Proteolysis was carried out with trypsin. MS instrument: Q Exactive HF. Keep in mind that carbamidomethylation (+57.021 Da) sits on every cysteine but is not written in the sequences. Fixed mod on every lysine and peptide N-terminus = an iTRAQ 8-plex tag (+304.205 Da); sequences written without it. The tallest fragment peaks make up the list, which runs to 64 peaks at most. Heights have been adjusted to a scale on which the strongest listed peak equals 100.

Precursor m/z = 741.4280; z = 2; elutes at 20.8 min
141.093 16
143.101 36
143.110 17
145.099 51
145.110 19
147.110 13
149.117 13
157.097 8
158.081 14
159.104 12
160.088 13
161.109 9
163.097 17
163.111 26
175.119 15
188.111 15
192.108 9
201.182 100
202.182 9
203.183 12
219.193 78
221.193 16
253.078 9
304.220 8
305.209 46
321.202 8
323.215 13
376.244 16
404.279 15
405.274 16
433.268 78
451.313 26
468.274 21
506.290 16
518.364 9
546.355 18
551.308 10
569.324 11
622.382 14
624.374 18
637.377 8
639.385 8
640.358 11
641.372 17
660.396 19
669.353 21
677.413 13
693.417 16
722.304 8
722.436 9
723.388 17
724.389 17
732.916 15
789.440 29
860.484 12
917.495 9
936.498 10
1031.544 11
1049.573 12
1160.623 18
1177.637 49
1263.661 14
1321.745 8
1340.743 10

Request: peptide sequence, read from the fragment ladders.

The uncharged mass of the precursor at m/z 741.4280 (2+) is 1480.841 Da.

From the C-terminus, the y series, with water plus one proton (19.018) as its origin:
y1 451.313: +432.295 = K(+304.21)
y3 622.382: +171.069 = a gap consistent with G + N
y4 693.417: +71.035 = A
y6 936.498: +243.081 = a gap consistent with D + Q, or E + N, or G + W
y7 1049.573: +113.075 = L/I
Final y -> MH+: 432.28 = Q with the terminal +304.21

From a start of one proton (1.007), the b ions read from the N-terminal end:
b1 433.268: +432.261 = Q with the terminal +304.21
b2 546.355: +113.087 = L/I
b3 660.396: +114.041 = N
b4 789.440: +129.044 = E
b5 860.484: +71.044 = A
b6 917.495: +57.011 = G
b7 1031.544: +114.049 = N
The last b ion falls 432.29 short of MH+ minus water, which corresponds to K(+304.21)

Peptide matched to the spectrum: QLNEAGNK, computed mass 1480.846 Da. Caveat: nothing in these steps tells L from I.

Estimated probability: 99%
Explained peaks: y1 +K 451.313, y3 +GN 622.382, y4 +A 693.417, y6 +NE 936.498, y7 +L 1049.573, b1 +Q 433.268, b2 +L 546.355, b3 +N 660.396, b4 +E 789.440, b5 +A 860.484, b6 +G 917.495, b7 +N 1031.544, a1 405.274, a2 518.364, prec-NH3++ 732.916, tag ion 305.209